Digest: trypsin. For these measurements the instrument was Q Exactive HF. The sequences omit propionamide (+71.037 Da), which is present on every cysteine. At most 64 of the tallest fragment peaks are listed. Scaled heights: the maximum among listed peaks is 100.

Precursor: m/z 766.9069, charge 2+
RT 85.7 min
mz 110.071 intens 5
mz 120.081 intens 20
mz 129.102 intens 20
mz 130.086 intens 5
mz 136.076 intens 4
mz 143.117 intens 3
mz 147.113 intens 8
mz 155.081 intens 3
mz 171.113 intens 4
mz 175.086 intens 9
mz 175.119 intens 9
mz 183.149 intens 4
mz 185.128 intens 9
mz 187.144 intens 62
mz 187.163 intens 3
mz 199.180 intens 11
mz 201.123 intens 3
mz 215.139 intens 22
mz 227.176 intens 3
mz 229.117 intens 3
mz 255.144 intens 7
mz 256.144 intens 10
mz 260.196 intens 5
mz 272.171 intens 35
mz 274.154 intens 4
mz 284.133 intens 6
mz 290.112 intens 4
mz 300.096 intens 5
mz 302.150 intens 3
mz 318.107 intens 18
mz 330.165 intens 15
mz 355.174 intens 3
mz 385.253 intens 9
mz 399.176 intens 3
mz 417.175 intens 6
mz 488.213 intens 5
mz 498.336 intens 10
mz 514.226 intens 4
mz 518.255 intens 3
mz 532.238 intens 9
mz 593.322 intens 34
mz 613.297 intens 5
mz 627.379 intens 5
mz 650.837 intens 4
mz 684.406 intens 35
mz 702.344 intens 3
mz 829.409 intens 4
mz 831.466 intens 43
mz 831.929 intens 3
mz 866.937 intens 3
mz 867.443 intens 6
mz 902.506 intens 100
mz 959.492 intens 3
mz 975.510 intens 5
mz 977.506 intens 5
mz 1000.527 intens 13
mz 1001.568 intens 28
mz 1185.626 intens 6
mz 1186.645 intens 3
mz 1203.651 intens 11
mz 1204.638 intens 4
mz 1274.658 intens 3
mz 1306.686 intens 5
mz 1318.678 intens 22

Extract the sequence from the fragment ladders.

The neutral mass of the precursor (m/z 766.9069, 2+) is 1531.799 Da.

The y-ion series, read from the C-terminus, with a start of 19.018 (water plus a proton):
y1 175.119: +156.101 = R
y2 272.171: +97.052 = P
y3 385.253: +113.082 = L/I
y4 498.336: +113.083 = L/I
y5 627.379: +129.043 = E
y6 684.406: +57.027 = G
y7 831.466: +147.060 = F
y8 902.506: +71.040 = A
y9 1001.568: +99.062 = V
y(n) 1203.651: +202.083 = maybe A + M, or T + T; order not shown
y(n) 1318.678: +115.027 = D
Gap between the last y ion and the whole peptide (MH+): 214.13 = maybe L/I + T; order not shown

b series, N-terminal residue first, counted from a proton (1.007):
b2 215.139: +214.132 = maybe L/I + T; order not shown
b3 330.165: +115.026 = D
b(n) 532.238: +202.073 = maybe A + M, or D + S; order not shown
b(n) 702.344: +170.106 = maybe A + V, or G + L/I; order not shown

Partial sequence: [214.132]D[202.073]VAFGELLPR. L is written for L/I.

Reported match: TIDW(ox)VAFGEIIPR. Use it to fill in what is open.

214.132 Da is TI, whose residues add up to 214.132.
202.073 Da is W(ox), whose residues add up to 202.074.
Peptide mass: 1531.803 Da (calculated).

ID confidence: fairly high
Annotated peaks:
mz,ion
902.506,y8
187.144,a2
831.466,y7
684.406,y6
272.171,y2
593.322,y10-H2O 2+
1001.568,y9
1318.678,y11
215.139,b2
120.081,imm F
318.107,int. DW(ox)
330.165,b3
1203.651,y10
199.180,int. II-CO
498.336,y4
175.119,y1
385.253,y3
532.238,b4
255.144,y2-NH3
417.175,int. DW(ox)V
1185.626,y10-H2O
613.297,b5-H2O
488.213,int. DW(ox)VA
627.379,y5
650.837,y11-H2O 2+
171.113,int. VA
274.154,int. W(ox)V-CO
290.112,int. DW(ox)-CO
514.226,b4-H2O
143.117,int. VA-CO
227.176,int. II
201.123,int. ID-CO
702.344,b6
229.117,int. ID
302.150,int. W(ox)V